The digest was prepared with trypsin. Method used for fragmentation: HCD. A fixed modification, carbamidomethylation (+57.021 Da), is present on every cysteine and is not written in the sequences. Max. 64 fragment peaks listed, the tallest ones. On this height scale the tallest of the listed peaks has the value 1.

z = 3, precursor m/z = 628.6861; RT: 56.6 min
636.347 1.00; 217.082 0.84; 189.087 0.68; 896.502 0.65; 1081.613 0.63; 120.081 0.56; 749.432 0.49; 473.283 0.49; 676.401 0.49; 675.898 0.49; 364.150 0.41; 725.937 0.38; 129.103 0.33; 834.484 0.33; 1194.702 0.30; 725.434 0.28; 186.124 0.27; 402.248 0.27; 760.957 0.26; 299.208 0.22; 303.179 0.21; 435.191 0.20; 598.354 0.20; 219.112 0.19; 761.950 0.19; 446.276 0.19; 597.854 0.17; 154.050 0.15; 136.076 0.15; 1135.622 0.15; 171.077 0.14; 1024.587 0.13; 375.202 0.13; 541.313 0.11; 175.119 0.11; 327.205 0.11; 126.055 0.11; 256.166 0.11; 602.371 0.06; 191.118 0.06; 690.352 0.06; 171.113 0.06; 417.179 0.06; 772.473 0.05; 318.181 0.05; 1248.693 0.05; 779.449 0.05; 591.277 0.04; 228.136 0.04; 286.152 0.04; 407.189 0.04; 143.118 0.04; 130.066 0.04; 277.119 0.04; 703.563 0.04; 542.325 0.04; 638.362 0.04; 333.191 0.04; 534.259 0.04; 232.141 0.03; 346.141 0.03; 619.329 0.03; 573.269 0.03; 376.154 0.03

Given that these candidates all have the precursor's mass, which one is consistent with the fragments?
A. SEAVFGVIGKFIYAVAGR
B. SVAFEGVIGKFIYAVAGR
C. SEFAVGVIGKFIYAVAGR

Answer: C

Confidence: confident
Peak identities: 120.08: imm(F) | 136.08: imm(Y) | 143.12: AV-CO internal | 171.11: AV internal | 175.12: y1 | 186.12: GK internal | 189.09: a2 | 191.12: FA-CO internal | 217.08: b2 | 219.11: FA internal | 228.14: AVG internal | 232.14: y2 | 256.17: VGV internal | 277.12: EF internal | 286.15: y3-NH3 | 299.21: IGK internal | 303.18: y3 | 318.18: FAV internal | 327.21: AVGV internal | 333.19: GKF internal | 346.14: b3-H2O | 364.15: b3 | 375.20: FAVG internal | 402.25: y4 | 417.18: b4-H2O | 435.19: b4 | 446.28: IGKF internal | 473.28: y5 | 534.26: b5 | 541.31: y10++ | 573.27: b6-H2O | 591.28: b6 | 597.85: y11++ | 598.35: y11++ iso1 | 619.33: y6-NH3 | 636.35: y6 | 675.90: y13++ | 676.40: y13++ iso1 | 690.35: b7 | 725.43: y14++ | 725.94: y14++ iso1 | 749.43: y7 | 760.96: y15++ | 834.48: y16++ | 896.50: y8 | 1024.59: y9 | 1081.61: y10 | 1135.62: b11 | 1194.70: y11 | 1248.69: b12